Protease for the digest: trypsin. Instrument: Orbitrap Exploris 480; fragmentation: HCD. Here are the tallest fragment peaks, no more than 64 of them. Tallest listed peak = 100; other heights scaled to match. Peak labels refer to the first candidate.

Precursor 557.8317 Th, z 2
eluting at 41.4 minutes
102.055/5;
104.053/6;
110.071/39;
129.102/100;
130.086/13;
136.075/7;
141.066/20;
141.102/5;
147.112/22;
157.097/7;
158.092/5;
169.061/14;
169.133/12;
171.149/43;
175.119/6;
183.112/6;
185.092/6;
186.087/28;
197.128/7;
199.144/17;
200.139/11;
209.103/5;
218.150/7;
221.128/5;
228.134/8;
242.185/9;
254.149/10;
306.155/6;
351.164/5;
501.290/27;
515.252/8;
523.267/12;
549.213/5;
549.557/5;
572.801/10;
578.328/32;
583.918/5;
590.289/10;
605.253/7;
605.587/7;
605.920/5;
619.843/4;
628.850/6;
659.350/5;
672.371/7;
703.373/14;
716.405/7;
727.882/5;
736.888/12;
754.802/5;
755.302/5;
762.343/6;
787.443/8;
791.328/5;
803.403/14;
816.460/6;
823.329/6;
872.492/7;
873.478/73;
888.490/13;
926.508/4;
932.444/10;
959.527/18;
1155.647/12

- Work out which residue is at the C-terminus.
  The residue is arginine (R).

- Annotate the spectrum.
  102.055,imm(E)
158.092,y1-NH3
175.119,y1
242.185,b2
501.290,y9^2+
590.289,y5
703.373,y6
816.460,y7
873.478,y8

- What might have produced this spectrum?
  IKGLIEQTGR
Match confidence: near certain, 99%
Probably mixed in: VVESTPVATAGVRQEK (3+), giving y1 147.112, b2 199.144, y6 716.405, y7 787.443, y8 888.490, y9 959.527, y11 1155.647